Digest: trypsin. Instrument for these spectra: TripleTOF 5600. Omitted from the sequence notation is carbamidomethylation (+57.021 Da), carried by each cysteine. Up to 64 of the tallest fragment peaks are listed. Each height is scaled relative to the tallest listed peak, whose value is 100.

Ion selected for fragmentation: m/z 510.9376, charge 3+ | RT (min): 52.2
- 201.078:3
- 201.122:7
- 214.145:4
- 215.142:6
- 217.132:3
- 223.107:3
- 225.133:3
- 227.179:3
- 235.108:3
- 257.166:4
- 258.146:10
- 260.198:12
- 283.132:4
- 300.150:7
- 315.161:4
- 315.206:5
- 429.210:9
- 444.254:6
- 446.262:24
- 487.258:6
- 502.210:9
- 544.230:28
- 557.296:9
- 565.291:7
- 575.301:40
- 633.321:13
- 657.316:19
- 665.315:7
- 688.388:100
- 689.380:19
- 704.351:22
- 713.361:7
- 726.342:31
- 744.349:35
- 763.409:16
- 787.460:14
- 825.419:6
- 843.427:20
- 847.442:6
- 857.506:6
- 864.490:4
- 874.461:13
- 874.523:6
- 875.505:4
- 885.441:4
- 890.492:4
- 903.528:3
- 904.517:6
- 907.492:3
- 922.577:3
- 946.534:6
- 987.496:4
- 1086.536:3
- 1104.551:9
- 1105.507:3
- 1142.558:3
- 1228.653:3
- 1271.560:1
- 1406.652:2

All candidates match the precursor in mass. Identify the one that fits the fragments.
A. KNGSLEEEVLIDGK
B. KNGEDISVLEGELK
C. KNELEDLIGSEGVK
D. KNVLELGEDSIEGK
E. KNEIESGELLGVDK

Best fit: B

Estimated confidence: 0.99
Peaks accounted for: {"int IS": 201.122, "b2-H2O": 225.133, "y2": 260.198, "b4": 429.210, "y4": 446.262, "b5": 544.230, "y5-H2O": 557.296, "y5": 575.301, "b6": 657.316, "y6": 688.388, "b7-H2O": 726.342, "b7": 744.349, "y7": 787.460, "b8-H2O": 825.419, "b8": 843.427, "b11": 1142.558}